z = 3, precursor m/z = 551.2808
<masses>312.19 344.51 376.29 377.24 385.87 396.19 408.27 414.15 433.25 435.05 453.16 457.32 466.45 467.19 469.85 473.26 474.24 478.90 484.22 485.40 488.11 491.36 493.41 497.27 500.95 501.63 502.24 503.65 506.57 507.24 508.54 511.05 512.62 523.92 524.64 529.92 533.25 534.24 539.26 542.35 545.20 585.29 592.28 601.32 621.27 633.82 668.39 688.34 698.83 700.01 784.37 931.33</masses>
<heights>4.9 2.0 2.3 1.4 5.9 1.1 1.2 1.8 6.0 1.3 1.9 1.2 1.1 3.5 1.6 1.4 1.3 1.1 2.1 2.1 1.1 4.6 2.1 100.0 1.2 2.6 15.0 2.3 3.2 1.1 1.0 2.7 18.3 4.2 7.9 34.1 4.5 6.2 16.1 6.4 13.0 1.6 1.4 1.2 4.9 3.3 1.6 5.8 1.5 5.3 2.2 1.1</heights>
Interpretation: [+229.1629]-RPAS[+79.9663]M[+15.9949]YSTGK[+229.1629] (99%)
Formula: C62[13C]8H117N16[15N]2O23PS
Mass error: -0.0 ppm
Share of listed intensity explained: 16%
Backbone bonds with an ion: 6 of 9
Species: Homo sapiens
Neutral mass: 1650.821 Da
Residues whose order the peaks leave open: P2-M5
Matched peaks: 545.20 precursor-H2O+++; 534.24 y3; 433.25 y2; 385.87 b5-H3PO4++; 312.19 b4-H3PO4++; 621.27 y4; 467.19 b6-H3PO4++; 633.82 y9++; 376.29 y1; 784.37 y5

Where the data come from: Sample: Homo sapiens. Recorded for this sample: material: liver biopsy; clinical group: chronic hepatitis C virus infection; treatment: before and after direct-acting antiviral therapy mixed in TMT plex. The instrument in this experiment was Orbitrap Fusion. Low-resolution MS/MS; allow 0.5 m/z on fragment masses.